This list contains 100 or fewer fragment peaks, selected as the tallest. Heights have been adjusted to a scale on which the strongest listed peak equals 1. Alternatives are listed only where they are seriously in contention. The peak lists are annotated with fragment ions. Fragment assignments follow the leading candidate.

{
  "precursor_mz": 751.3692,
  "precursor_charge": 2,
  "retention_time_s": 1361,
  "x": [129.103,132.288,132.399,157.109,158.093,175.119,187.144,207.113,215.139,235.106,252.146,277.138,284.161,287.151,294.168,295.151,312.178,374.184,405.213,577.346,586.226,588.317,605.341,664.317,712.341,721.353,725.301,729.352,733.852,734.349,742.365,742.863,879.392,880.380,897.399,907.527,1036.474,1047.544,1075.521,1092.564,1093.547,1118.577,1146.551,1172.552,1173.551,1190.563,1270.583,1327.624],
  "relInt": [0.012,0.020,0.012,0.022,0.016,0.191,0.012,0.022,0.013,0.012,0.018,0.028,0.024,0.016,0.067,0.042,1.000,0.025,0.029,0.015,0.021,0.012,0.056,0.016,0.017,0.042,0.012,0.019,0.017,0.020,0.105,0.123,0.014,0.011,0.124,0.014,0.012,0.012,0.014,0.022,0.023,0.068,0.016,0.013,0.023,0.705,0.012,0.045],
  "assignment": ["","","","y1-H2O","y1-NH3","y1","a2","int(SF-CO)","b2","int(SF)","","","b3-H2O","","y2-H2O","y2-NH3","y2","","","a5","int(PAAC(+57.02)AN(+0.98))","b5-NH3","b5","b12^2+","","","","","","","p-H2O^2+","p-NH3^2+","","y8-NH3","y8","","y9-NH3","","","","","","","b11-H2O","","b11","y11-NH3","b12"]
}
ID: LTSFRPAAC(+57.02)AN(+0.98)HR, 0.90
Monoisotopic mass: 1500.7256 Da
Error: -1.2 ppm
Explained intensity: 84%
Backbone bonds with an ion: 4 of 12
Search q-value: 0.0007
Protein match: Beta-crystallin A4 (CRYBA4, P53673)
Organism: Homo sapiens
Precursor neutral mass: 1500.724 Da
Order not shown by the fragments: L1-T2, S3-R5, P6-N11

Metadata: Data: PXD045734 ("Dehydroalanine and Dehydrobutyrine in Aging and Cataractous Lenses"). Sample organism: Homo sapiens. Recorded for this sample: material: lens fiber cells; extract: urea-soluble fraction. Digested with trypsin. The instrument was Q Exactive, and the fragmentation method was HCD.